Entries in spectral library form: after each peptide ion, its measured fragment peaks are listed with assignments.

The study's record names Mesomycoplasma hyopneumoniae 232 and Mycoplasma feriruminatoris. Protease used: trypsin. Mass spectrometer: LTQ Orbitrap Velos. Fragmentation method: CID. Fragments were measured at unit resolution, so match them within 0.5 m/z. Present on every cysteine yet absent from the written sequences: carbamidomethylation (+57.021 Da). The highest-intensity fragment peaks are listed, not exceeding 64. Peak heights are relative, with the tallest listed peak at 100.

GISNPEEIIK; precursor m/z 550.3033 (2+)
[
    171.1 ... 6 <b2>
    201.9 ... 7
    258.1 ... 5 <b3>
    260.2 ... 6 <y2>
    324.3 ... 4
    327.2 ... 5
    337.2 ... 4
    354.1 ... 10 <b4-H2O>
    364.7 ... 11 <y6 2+>
    372.2 ... 6 <b4>
    373.3 ... 5
    428.1 ... 10
    429.2 ... 12
    447.4 ... 7
    455.3 ... 8
    456.5 ... 9
    465.3 ... 24 <y8 2+>
    476.5 ... 6
    484.4 ... 4 <y4-H2O>
    485.3 ... 11 <y4-NH3>
    492.3 ... 5
    496.3 ... 28
    497.3 ... 9
    500.8 ... 6
    502.4 ... 6 <y4>
    505.5 ... 5
    506.8 ... 19
    507.7 ... 4
    517.5 ... 4
    518.6 ... 7
    519.5 ... 5
    520.3 ... 4
    524.1 ... 4
    566.5 ... 6
    595.9 ... 4
    604.4 ... 25
    605.4 ... 7
    623.1 ... 8
    631.4 ... 6 <y5>
    645.4 ... 6
    653.4 ... 4
    679.6 ... 9
    680.6 ... 5
    688.3 ... 4
    692.5 ... 9
    710.5 ... 5
    727.8 ... 5
    728.4 ... 100 <y6>
    729.5 ... 16 <y6 isotope>
    759.7 ... 8
    760.6 ... 4
    806.4 ... 7
    807.5 ... 4
    823.4 ... 7 <b8-NH3>
    840.5 ... 4 <b8>
    842.5 ... 19 <y7>
    872.4 ... 7
    873.5 ... 4
    929.5 ... 54 <y8>
    930.5 ... 14 <y8 isotope>
    935.5 ... 4 <b9-H2O>
    936.5 ... 8 <b9-NH3>
    953.5 ... 15 <b9>
    954.6 ... 5 <b9 isotope>
]
Conf.: 99%

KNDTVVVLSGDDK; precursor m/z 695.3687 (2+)
[
    311.1 ... 20
    339.1 ... 43
    368.2 ... 21
    379.1 ... 20
    396.2 ... 48
    397.1 ... 34
    434.2 ... 18 <y4>
    436.1 ... 21
    450.2 ... 20
    481.2 ... 98
    491.2 ... 18
    501.2 ... 70
    502.2 ... 23
    507.2 ... 39
    509.2 ... 94
    521.2 ... 54 <y5>
    523.2 ... 25
    525.2 ... 54
    541.2 ... 17 <b5-NH3>
    548.3 ... 54
    553.4 ... 29
    558.3 ... 18 <b5>
    564.2 ... 17
    565.2 ... 40
    566.2 ... 27
    580.3 ... 27
    582.2 ... 22
    588.1 ... 17
    592.3 ... 20
    593.3 ... 25
    616.0 ... 21
    619.8 ... 24
    620.4 ... 22
    633.2 ... 33
    634.3 ... 64 <y6>
    635.3 ... 19 <y6 isotope>
    640.5 ... 17
    649.3 ... 35
    650.2 ... 18
    652.5 ... 19
    656.8 ... 17
    657.4 ... 21 <b6>
    658.6 ... 17
    659.3 ... 61
    667.3 ... 72
    733.4 ... 65 <y7>
    734.4 ... 19 <y7 isotope>
    756.4 ... 24 <b7>
    806.3 ... 35
    824.3 ... 100
    825.3 ... 39
    832.5 ... 78 <y8>
    833.4 ... 29 <y8 isotope>
    869.5 ... 22 <b8>
    870.4 ... 21
    888.2 ... 64
    889.2 ... 27
    931.5 ... 29 <y9>
    1032.5 ... 30 <y10>
    1128.6 ... 26 <b11>
    1129.6 ... 18
    1147.6 ... 33 <y11>
    1261.6 ... 73 <y12>
    1262.6 ... 32 <y12 isotope>
]
Conf.: 90%

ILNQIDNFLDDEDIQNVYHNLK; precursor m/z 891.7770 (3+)
[
    356.3 ... 3 <y3-H2O>
    469.3 ... 4 <b4>
    470.3 ... 2
    511.4 ... 2 <y4>
    564.8 ... 2
    565.5 ... 2
    582.4 ... 3 <b5>
    622.4 ... 2
    674.5 ... 8 <y5>
    675.4 ... 2 <y5 isotope>
    697.5 ... 2
    741.7 ... 2
    744.6 ... 5 <y12 2+>
    745.5 ... 2
    772.8 ... 5
    793.3 ... 3
    794.5 ... 2
    799.2 ... 2
    802.1 ... 11 <y13 2+>
    803.0 ... 2
    805.0 ... 13
    810.9 ... 6
    811.5 ... 2
    816.8 ... 6
    839.4 ... 2
    848.7 ... 3
    854.0 ... 3
    854.7 ... 4
    858.7 ... 26 <y14 2+>
    859.5 ... 4
    932.2 ... 12 <y15 2+>
    933.1 ... 2
    981.3 ... 2
    989.3 ... 21 <y16 2+>
    990.2 ... 7
    998.7 ... 2
    1015.6 ... 4 <y8>
    1028.9 ... 2
    1037.8 ... 7
    1038.8 ... 7
    1046.9 ... 100 <y17 2+>
    1047.6 ... 34
    1094.2 ... 6 <y18-H2O 2+>
    1095.4 ... 4
    1103.4 ... 62 <y18 2+>
    1104.1 ... 25
    1128.8 ... 3
    1129.7 ... 2
    1150.6 ... 2 <b19 2+>
    1158.8 ... 17
    1159.7 ... 4
    1167.4 ... 11 <y19 2+>
    1168.3 ... 5
    1172.7 ... 3
    1207.0 ... 7
    1207.9 ... 3
    1216.0 ... 9
    1224.5 ... 36 <y20 2+>
    1225.3 ... 15
    1281.3 ... 4
    1286.1 ... 2
    1372.8 ... 3 <y11>
    1487.9 ... 2
    1603.9 ... 2
]
Conf.: 99%

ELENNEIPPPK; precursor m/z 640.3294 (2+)
[
    197.0 ... 6
    244.1 ... 4 <y2>
    296.1 ... 9
    341.2 ... 14 <y3>
    395.3 ... 4
    438.2 ... 100 <y4>
    439.2 ... 15 <y4 isotope>
    459.3 ... 4
    487.3 ... 4
    492.6 ... 8
    493.2 ... 6
    510.4 ... 5
    511.3 ... 4
    533.2 ... 3
    535.2 ... 3
    542.9 ... 3
    551.5 ... 8 <y5>
    555.2 ... 4
    565.3 ... 4
    576.3 ... 4
    580.7 ... 3
    582.1 ... 5
    583.2 ... 5
    591.5 ... 4
    594.1 ... 4
    595.3 ... 4
    598.1 ... 7
    599.3 ... 4
    600.2 ... 4
    604.2 ... 6
    604.9 ... 4
    608.0 ... 4
    609.0 ... 5
    610.3 ... 17
    611.0 ... 4
    614.0 ... 3
    680.5 ... 3 <y6>
    694.3 ... 5
    699.9 ... 6
    707.7 ... 4
    711.3 ... 26 <b6-H2O>
    712.3 ... 8
    762.5 ... 3
    770.3 ... 12
    771.3 ... 6
    779.4 ... 4
    793.5 ... 5
    794.5 ... 5
    806.7 ... 4
    807.4 ... 8
    808.4 ... 3
    814.5 ... 4
    824.3 ... 14 <b7-H2O>
    825.4 ... 18 <b7-NH3>
    826.4 ... 4 <b7-NH3 isotope>
    842.3 ... 16 <b7>
    843.4 ... 3 <b7 isotope>
    885.3 ... 24
    886.4 ... 8
    908.6 ... 6 <y8>
    966.5 ... 3
    984.4 ... 16
    985.5 ... 4
    1037.6 ... 8 <y9>
]
Conf.: 99%

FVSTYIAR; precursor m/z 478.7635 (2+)
[
    175.1 ... 1 <y1>
    219.1 ... 30 <a2>
    220.2 ... 3
    246.1 ... 2 <y2>
    247.1 ... 24 <b2>
    248.2 ... 2
    334.2 ... 3 <b3>
    337.8 ... 4
    346.7 ... 3 <y6-H2O 2+>
    359.3 ... 6 <y3>
    364.2 ... 1
    396.4 ... 2
    407.3 ... 4 <a4>
    410.2 ... 2
    417.2 ... 3 <b4-H2O>
    434.3 ... 5
    450.2 ... 1
    451.1 ... 1
    451.9 ... 3
    522.3 ... 10 <y4>
    523.3 ... 2 <y4 isotope>
    580.3 ... 2
    598.4 ... 2
    605.0 ... 1
    623.4 ... 8 <y5>
    624.4 ... 2 <y5 isotope>
    674.4 ... 14
    675.4 ... 5
    692.5 ... 2 <y6-H2O>
    693.5 ... 1
    710.4 ... 100 <y6>
    711.4 ... 26 <b6>
    712.4 ... 1 <b6 isotope>
    791.5 ... 1
    809.4 ... 1
]
Conf.: 99%

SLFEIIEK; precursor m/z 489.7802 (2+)
[
    173.0 ... 23 <a2>
    201.0 ... 15 <b2>
    217.0 ... 2
    245.1 ... 2
    258.2 ... 1
    276.2 ... 2
    277.1 ... 1
    303.1 ... 3
    326.2 ... 4
    348.1 ... 3 <b3>
    389.5 ... 15
    390.2 ... 2
    400.9 ... 3
    402.0 ... 1
    404.2 ... 1
    417.9 ... 1
    431.3 ... 2
    436.4 ... 1
    440.4 ... 4
    444.3 ... 1
    445.3 ... 2
    446.3 ... 3 <y7 2+>
    449.3 ... 2
    451.1 ... 2
    453.9 ... 1
    455.2 ... 1
    459.3 ... 3 <b4-H2O>
    461.4 ... 2
    462.6 ... 5
    502.2 ... 5 <y4>
    546.4 ... 1
    554.4 ... 4
    572.3 ... 2 <b5-H2O>
    590.4 ... 2
    603.6 ... 1
    611.0 ... 15
    611.9 ... 3
    631.3 ... 17 <y5>
    632.4 ... 2 <y5 isotope>
    633.4 ... 4
    634.4 ... 2
    653.4 ... 5
    684.6 ... 6
    685.4 ... 2
    703.4 ... 2 <b6>
    733.4 ... 1
    760.4 ... 1
    778.4 ... 100 <y6>
    779.4 ... 11 <y6 isotope>
    832.4 ... 3 <b7>
    861.4 ... 3
    862.4 ... 7
    863.4 ... 2
]
Conf.: 99%